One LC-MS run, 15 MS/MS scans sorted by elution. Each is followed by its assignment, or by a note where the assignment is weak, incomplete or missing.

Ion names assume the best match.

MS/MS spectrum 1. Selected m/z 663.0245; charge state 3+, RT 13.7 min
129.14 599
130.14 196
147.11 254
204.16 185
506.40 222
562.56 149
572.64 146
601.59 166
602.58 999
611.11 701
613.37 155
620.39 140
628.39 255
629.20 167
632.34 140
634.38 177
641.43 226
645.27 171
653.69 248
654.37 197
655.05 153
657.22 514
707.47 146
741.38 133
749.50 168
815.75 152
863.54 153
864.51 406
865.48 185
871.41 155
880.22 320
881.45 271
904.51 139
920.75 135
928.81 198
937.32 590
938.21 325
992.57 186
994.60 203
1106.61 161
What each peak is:
147.11	y1
506.40	y5
634.38	y6
749.50	y7
864.51	y8
992.57	y9
815.75	y15(2+)
880.22	y16(2+)
937.32	y17(2+)
994.60	b9
741.38	b13(2+)
920.75	b17(2+)
129.14	y1-H2O
863.54	b8-H2O
865.48	y8 13C
Top hit: INEGRPITIKDDKGNTSK via the M+1 peak (very strong)
Source protein: Vacuolar protein sorting-associated protein 28 homolog (A0A913Y5I8)
Protein's organism: Exaiptasia diaphana

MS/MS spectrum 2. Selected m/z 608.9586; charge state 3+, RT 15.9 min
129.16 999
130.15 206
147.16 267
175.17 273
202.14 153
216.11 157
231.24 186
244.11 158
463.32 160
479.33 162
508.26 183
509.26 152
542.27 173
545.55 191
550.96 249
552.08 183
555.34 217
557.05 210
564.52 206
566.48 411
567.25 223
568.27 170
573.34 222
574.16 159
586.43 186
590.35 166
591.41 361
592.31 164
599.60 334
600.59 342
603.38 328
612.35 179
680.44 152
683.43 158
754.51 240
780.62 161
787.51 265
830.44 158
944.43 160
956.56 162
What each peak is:
175.17	y1
612.35	y4
683.43	y5
754.51	y6
542.27	y9(2+)
680.44	y11(2+)
780.62	y13(2+)
566.48	y14(3+)
603.38	p-H2O(3+)
Top hit: KHEAFETDLAAH[Carbamidomethyl]QDR (moderate) or KHEAFETDLAAHQD[Carbamidomethyl]R (very weak)
The doubt is over which residue is modified.

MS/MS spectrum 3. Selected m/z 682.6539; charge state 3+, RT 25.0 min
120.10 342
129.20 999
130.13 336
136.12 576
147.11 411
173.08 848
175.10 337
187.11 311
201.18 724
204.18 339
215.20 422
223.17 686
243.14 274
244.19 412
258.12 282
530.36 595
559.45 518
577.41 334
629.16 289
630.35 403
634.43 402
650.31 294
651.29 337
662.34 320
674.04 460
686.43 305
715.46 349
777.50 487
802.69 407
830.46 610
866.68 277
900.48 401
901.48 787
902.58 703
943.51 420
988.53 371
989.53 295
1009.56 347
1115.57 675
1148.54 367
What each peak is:
147.11	y1
204.18	y2
662.34	y6
777.50	y7
866.68	y15(2+)
201.18	b2
686.43	b6
129.20	y1-H2O
173.08	a2
120.10	imm F
136.12	imm Y
Top hit: AEIEKDFANSYDTNKDGK via the M+1 peak (strong)

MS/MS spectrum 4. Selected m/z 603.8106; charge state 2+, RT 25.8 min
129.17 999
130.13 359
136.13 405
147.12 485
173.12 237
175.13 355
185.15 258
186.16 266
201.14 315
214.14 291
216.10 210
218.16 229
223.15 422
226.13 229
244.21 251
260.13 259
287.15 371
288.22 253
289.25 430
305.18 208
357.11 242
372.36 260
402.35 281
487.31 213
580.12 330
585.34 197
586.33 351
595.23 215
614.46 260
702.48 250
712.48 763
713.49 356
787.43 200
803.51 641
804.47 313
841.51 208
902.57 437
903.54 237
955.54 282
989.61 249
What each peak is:
147.12	y1
289.25	y3
402.35	y4
702.48	y7
803.51	y8
902.57	y9
989.61	y10
305.18	b2
129.17	y1-H2O
201.14	y2-NH3
287.15	b2-H2O
487.31	b4-H2O
787.43	b7-H2O
218.16	y2 or b1
804.47	y8 13C
903.54	y9 13C
Top hit: [Carbamidomethyl]-C[Carbamidomethyl]SVTNSVIAAK (moderate)

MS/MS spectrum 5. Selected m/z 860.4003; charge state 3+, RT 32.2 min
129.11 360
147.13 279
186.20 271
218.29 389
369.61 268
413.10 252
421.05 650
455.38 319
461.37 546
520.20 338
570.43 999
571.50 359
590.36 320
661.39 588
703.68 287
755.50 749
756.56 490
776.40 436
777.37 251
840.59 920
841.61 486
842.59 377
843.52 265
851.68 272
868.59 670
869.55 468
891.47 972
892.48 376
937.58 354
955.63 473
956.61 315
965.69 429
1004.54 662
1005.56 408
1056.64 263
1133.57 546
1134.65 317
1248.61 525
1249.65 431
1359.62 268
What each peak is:
147.13	y1
218.29	y2
461.37	y4
590.36	y5
661.39	y6
776.40	y7
891.47	y8
1004.54	y9
1133.57	y10
1248.61	y11
455.38	b3
570.43	b4
755.50	b6
868.59	b7
955.63	b8
1056.64	b9
129.11	y1-H2O
1359.62	y12-NH3
851.68	b7-NH3
937.58	b8-H2O
186.20	a1
571.50	b4 13C
777.37	y7 13C
869.55	b7 13C
892.48	y8 13C
956.61	b8 13C
1134.65	y10 13C
1249.65	y11 13C
Top hit: [Carbamidomethyl]-RKLDGQISTM[Oxidation]QDELDDAENEAK (moderate)

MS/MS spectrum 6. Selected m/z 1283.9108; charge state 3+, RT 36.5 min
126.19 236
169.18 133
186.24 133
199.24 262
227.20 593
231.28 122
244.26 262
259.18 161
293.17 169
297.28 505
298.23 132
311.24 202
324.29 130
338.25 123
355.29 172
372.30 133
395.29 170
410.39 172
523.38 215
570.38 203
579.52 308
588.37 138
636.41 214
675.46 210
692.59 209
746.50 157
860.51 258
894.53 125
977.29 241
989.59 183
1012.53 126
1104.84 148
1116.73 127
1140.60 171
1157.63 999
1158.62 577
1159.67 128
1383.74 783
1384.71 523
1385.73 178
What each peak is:
244.26	y2
372.30	y3
588.37	y5
675.46	y6
746.50	y7
860.51	y8
989.59	y9
1157.63	y11
579.52	y11(2+)
1383.74	y13
692.59	y13(2+)
977.29	y19(2+)
259.18	b2
894.53	b8
227.20	y2-NH3
355.29	y3-NH3
570.38	y5-H2O
1140.60	y11-NH3
231.28	a2
338.25	b3-H2O or y6(2+)
1158.62	y11 13C
1384.71	y13 13C
Top hit: EEPEPAQIATDQSKQDEPAASNEPEPAENASTDQPK via the M+1 peak (strong)
Source protein: Arginine kinase (A0A913X8W0)
Protein's organism: Exaiptasia diaphana

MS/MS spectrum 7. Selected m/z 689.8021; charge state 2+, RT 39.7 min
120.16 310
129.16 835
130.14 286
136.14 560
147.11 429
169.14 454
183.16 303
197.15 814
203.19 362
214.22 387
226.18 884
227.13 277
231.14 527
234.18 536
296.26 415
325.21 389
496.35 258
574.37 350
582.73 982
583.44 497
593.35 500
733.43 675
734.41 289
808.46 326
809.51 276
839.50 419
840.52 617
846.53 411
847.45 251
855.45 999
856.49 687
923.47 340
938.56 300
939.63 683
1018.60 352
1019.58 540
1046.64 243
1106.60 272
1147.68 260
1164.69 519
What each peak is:
147.11	y1
234.18	y2
496.35	y4
593.35	y5
923.47	y9
129.16	y1-H2O
203.19	b2-H2O
120.16	imm F
Top hit: YGSFSDGAPFDSK via the M+1 peak (strong)

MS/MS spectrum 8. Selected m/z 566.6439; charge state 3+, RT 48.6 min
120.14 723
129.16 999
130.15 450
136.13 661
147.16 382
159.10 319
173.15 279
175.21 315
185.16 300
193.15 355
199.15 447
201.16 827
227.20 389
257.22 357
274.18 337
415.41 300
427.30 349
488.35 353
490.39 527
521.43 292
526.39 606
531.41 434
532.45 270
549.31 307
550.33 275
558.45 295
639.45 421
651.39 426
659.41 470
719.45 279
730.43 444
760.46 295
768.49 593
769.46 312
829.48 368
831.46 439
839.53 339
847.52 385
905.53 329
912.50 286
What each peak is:
147.16	y1
531.41	y5
659.41	y6
730.43	y7
427.30	b3
526.39	b4
639.45	b5
768.49	b6
839.53	b7
129.16	y1-H2O
912.50	y9-H2O
521.43	y10-H2O(2+)
769.46	b6 13C
Top hit: [Carbamidomethyl]-NRVVLEAEAQAEAIK (moderate)

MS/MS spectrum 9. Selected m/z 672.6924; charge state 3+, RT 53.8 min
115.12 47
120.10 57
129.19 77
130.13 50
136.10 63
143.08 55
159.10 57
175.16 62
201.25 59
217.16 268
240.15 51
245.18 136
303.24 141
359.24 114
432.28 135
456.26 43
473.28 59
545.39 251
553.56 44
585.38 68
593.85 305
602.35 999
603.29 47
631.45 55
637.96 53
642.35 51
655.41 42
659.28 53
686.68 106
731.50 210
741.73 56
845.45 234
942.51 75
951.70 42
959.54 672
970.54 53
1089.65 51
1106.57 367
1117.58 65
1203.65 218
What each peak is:
637.96	y11(2+)
686.68	y12(2+)
951.70	y17(2+)
201.25	b2
585.38	y5-H2O
942.51	y17-H2O(2+)
359.24	y6(2+) or a4
Top hit: ISSVEQPLEDISNTLNKK via the M+1 peak (weak)

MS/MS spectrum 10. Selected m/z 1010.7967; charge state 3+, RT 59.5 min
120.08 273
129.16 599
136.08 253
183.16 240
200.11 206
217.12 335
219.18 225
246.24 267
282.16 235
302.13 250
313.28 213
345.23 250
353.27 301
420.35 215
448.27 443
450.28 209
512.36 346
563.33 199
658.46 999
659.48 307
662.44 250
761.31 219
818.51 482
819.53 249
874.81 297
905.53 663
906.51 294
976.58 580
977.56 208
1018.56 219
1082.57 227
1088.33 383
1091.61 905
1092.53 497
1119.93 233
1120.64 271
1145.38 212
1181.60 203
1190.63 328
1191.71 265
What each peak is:
420.35	y4
662.44	y6
818.51	y8
905.53	y9
976.58	y10
1091.61	y11
1190.63	y12
302.13	b3
1018.56	b18-H2O(2+)
120.08	imm F
136.08	imm Y
819.53	y8 13C
906.51	y9 13C
977.56	y10 13C
1092.53	y11 13C
1191.71	y12 13C
Top hit: DGEYKPVQLQGDDSFC[Carbamidomethyl]VDASGVEISGTR via the M+1 peak (strong)
Source protein: Uncharacterized protein (A0A913YK56)
Protein's organism: Exaiptasia diaphana

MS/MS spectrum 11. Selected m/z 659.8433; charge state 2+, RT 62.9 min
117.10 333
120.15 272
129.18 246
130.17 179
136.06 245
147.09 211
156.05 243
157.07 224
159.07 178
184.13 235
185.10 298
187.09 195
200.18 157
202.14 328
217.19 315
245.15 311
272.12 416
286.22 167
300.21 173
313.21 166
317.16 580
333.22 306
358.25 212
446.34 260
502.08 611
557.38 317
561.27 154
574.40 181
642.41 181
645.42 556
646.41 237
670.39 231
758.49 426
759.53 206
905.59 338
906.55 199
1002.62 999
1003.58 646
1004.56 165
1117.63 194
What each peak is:
147.09	y1
333.22	y2
446.34	y3
574.40	y4
645.42	y5
758.49	y6
905.59	y7
1002.62	y8
502.08	y8(2+)
1117.63	y9
202.14	b2
317.16	b3
561.27	b5
129.18	y1-H2O
557.38	y4-NH3
184.13	b2-H2O
185.10	b2-NH3
117.10	a1
120.15	imm F
159.07	imm W
646.41	y5 13C
759.53	y6 13C
906.55	y7 13C
1003.58	y8 13C
Top hit: [Carbamidomethyl]-SGDPFIAQLWK (moderate)

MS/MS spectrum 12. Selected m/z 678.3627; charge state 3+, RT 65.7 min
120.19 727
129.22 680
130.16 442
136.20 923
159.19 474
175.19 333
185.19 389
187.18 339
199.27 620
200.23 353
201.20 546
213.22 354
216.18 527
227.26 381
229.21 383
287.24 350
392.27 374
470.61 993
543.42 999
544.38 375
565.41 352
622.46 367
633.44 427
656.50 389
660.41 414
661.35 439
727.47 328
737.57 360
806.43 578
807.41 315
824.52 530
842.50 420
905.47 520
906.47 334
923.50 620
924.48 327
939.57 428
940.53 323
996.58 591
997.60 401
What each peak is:
543.42	y4
656.50	y5
727.47	y6
842.50	y7
939.57	y8
996.58	y9
622.46	b5
824.52	b7
923.50	b8
806.43	b7-H2O
905.47	b8-H2O
159.19	imm W
544.38	y4 13C
807.41	b7-H2O 13C
906.47	b8-H2O 13C
924.48	b8 13C
940.53	y8 13C
997.60	y9 13C
Top hit: IHEELDSVLGPDALPLWK via the M+1 peak (very strong)

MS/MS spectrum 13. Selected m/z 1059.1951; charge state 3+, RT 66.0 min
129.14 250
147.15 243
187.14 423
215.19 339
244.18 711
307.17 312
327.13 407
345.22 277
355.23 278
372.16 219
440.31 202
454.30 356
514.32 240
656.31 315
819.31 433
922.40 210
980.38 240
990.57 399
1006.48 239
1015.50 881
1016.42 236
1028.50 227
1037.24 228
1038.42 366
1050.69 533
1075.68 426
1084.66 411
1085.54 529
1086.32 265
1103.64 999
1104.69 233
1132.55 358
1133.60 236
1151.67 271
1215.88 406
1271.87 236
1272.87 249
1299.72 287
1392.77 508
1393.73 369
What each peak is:
147.15	y1
372.16	y3
1015.50	y27(3+)
345.22	b3
1006.48	b9
1103.64	b10
980.38	b18(2+)
129.14	y1-H2O
355.23	y3-NH3
327.13	b3-H2O
440.31	b4-H2O
244.18	y2 or b2
1104.69	b10 13C
Top hit: ENTITGFKDPSIC[Carbamidomethyl]TSHAVIDLIDC[Carbamidomethyl]IQPK via the M+3 peak (strong)
Source protein: Calponin-homology (CH) domain-containing protein (A0A913YPS9)
Protein's organism: Exaiptasia diaphana

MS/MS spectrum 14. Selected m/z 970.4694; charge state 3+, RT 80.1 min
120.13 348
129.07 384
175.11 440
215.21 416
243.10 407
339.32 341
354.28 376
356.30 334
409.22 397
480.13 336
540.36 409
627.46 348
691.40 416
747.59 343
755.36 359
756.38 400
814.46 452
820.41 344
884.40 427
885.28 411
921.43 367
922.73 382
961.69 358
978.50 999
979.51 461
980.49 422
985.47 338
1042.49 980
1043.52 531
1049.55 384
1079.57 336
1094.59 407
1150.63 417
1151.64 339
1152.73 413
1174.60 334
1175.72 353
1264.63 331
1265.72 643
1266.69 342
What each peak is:
175.11	y1
409.22	y3
480.13	y4
627.46	y5
755.36	y6
884.40	y7
985.47	y8
1042.49	y9
243.10	b2
814.46	b7
215.21	a2
120.13	imm F
1043.52	y9 13C
Top hit: EIEVDNNPSILEILDTAGTEQFASM[Oxidation]R via the M+1 peak (strong)
Source protein: small monomeric GTPase (A0A913XQX9)
Protein's organism: Exaiptasia diaphana

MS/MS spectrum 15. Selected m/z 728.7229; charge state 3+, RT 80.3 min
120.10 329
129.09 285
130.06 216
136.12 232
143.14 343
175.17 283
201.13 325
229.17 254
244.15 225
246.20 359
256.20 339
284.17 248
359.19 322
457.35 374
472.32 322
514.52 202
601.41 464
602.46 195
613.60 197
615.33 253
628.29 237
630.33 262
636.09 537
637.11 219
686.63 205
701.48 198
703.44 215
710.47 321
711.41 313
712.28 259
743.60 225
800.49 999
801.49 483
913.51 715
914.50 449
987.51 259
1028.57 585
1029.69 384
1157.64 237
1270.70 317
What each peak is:
800.49	y6
129.09	y1-H2O
1157.64	y9-NH3
457.35	b9(2+) or y7(2+)
636.09	y10(2+) or b12(2+)
913.51	y7 or b9
120.10	imm F
801.49	y6 13C
Top hit: EGAVQDLLSPNFLKH[Carbamidomethyl]IMSK (very weak) or EGAVQDLLSPNFLK[Carbamidomethyl]HIMSK (very weak) or EGAVQDLLSPNFLKHIM[Carbamidomethyl]SK (very weak)
The doubt is over which residue is modified.

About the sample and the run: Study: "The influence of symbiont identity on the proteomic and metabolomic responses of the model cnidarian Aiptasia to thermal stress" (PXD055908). Species sampled: Exaiptasia diaphana. Proteins were proteolysed with trypsin. Spectra were recorded on Orbitrap Fusion Lumos using HCD fragmentation. Fragments were measured at unit resolution, so match them within 0.5 m/z.